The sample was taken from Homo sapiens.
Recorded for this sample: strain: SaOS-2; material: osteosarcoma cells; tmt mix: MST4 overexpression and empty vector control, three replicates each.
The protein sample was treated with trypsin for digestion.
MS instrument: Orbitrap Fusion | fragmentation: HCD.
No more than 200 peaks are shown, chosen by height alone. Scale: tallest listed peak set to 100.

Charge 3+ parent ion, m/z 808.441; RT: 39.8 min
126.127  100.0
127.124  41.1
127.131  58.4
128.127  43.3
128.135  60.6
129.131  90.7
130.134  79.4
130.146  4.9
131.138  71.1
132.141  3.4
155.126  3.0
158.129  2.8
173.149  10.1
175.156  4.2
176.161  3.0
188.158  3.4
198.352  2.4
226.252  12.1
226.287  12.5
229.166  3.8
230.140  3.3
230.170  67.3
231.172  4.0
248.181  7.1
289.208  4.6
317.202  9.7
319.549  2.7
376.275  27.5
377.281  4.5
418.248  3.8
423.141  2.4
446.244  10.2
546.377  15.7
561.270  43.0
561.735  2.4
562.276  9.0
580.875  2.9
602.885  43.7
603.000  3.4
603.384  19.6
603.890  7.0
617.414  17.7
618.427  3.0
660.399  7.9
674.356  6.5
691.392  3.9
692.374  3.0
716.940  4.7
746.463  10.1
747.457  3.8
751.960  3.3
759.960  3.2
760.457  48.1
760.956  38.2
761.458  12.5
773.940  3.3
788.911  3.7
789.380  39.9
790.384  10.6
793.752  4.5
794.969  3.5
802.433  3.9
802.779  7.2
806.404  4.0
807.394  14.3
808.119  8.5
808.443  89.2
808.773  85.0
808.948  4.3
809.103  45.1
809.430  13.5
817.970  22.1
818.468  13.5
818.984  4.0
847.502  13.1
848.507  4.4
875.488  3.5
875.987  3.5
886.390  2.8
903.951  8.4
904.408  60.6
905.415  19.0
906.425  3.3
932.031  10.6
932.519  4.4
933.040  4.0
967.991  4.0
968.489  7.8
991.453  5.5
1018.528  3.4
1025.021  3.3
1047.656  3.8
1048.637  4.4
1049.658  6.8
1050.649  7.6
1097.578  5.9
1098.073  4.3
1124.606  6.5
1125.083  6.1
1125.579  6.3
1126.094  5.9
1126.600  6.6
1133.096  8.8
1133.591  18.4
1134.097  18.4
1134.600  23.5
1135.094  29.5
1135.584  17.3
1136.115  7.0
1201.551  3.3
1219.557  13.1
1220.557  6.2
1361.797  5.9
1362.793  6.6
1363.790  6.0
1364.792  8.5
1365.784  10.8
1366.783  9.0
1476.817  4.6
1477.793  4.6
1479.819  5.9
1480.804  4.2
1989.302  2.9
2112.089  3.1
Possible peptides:
- [TMT6plex]-SEDLDN[Deamidated]SIDK[TMT6plex]TEAGIK[TMT6plex] (0.99)
Bond coverage: 15 of 15 | Precursor neutral mass: 2422.301 Da | Residues the ladder does not order: none
Annotation: 126.13 [reporter], 129.13 [reporter], 808.44 [parent+++], 808.77 [parent+++ 13C], 130.13 [reporter], 131.14 [reporter], 230.17 [intact tag], 128.14 [reporter], 904.41 [b6], 127.13 [reporter], 760.46 [y10++], 809.10 [parent+++ 13C2], 602.89 [y7++], 128.13 [reporter], 561.27 [b3], 127.12 [reporter], 789.38 [b5], 760.96 [y10++ 13C], 376.28 [y1], 817.97 [y11++], 603.38 [y7++ 13C], 905.42 [b6 13C], 617.41 [y4], 546.38 [y3], 809.43 [parent+++ 13C3], 818.47 [y11++ 13C], 1219.56 [b9], 847.50 [y6], 761.46 [y10++ 13C2], 790.38 [b5 13C], 932.03 [y13++], 446.24 [b2], 746.46 [y5], 317.20 [b1], 562.28 [b3 13C], 903.95 [b12++], 660.40 [y8++], 968.49 [b14++ 13C], 603.89 [y7++ 13C2], 674.36 [b4], 1220.56 [b9 13C], 991.45 [b7], 130.15 [reporter], 716.94 [y9++], 289.21 [a1], 377.28 [y1 13C], 848.51 [y6 13C], 231.17 [intact tag 13C], 967.99 [b14++], 802.43 [parent-H2O+++], 418.25 [a2], 788.91 [b10++], 875.99 [y12++ 13C], 875.49 [y12++], 132.14 [reporter 13C], 1201.55 [b9-H2O], 906.43 [b6 13C2], 886.39 [b6-H2O]